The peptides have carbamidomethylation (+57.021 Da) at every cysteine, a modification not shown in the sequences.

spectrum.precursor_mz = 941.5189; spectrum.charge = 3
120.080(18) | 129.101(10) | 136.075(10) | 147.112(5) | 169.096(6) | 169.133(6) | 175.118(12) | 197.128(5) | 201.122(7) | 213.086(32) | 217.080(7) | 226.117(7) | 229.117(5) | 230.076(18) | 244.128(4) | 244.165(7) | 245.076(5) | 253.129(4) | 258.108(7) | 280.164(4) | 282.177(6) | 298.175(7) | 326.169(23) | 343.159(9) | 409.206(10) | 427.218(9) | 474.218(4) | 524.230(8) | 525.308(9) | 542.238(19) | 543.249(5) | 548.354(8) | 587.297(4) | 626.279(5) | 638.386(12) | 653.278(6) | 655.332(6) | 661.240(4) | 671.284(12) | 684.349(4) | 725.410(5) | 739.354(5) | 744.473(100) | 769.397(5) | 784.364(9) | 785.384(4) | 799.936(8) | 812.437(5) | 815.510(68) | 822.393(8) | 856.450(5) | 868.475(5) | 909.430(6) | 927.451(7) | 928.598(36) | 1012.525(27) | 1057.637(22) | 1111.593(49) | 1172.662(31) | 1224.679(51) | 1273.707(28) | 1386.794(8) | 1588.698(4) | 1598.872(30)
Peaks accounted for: 175.118 -> y(1), 548.354 -> y(4), 744.473 -> y(6), 815.510 -> y(7), 928.598 -> y(8), 1057.637 -> y(9), 1172.662 -> y(10), 1273.707 -> y(11), 1386.794 -> y(12), 1598.872 -> y(14), 799.936 -> y(14)++, 244.128 -> b(2), 638.386 -> b(6), 725.410 -> b(7), 1012.525 -> b(10), 1111.593 -> b(11), 1224.679 -> b(12), 226.117 -> b(2)-H2O, 169.096 -> int(PA), 169.133 -> int(PV-CO), 197.128 -> int(PV), 201.122 -> int(LS), 213.086 -> int(DP), 217.080 -> int(SE), 229.117 -> int(DL), 245.076 -> int(DE), 282.177 -> int(PAL), 326.169 -> int(LPD), 427.218 -> int(PDLT), 671.284 -> int(PDLTDE), 120.080 -> imm(F)
Peptide: KDPALLSSEAVLPDLTDELAPVFLLR
Certainty: 99%
Chemical formula: C129H212N30O40
Precursor mass error: -4.5 ppm
Explained intensity: 74%
Bond coverage: 15 of 25
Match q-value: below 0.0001
Species: Homo sapiens

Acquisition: Sampled organism(s): Homo sapiens. The sample: strain: A549; material: cell lysate immunoprecipitate; extract: anti-FLAG immunoprecipitation. Peptides were generated by digestion with trypsin. MS/MS on Orbitrap Exploris 480, fragmentation by HCD.